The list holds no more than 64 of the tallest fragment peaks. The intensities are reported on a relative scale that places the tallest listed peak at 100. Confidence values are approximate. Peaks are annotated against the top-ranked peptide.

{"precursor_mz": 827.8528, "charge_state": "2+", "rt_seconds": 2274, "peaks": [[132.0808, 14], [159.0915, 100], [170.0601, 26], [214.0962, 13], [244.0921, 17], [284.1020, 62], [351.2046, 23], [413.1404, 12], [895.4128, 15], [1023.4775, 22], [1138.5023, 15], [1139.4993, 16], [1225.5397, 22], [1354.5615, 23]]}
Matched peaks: 351.20 is y3; 895.41 is y8; 1023.48 is y9; 1138.50 is y10; 1225.54 is y11; 1354.56 is y12; 284.10 is b2-NH3; 413.14 is b3-NH3; 244.09 is int(NE); 159.09 is W immonium; 1139.50 is y10 isotope
Top hit: WNESDQDTEQAGFK
Probability: 90%
Modifications: none
Precursor error: +0.2 ppm
Bond coverage: 6 of 13
Neutral mass: 1653.691 Da
Residues the ladder does not order: W1-N2, D7-A11, G12-K14

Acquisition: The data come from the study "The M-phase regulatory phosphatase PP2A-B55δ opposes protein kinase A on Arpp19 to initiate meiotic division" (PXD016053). The sample was sourced from Xenopus laevis. Digestion: trypsin. The experiment used Q Exactive Plus as its mass spectrometer.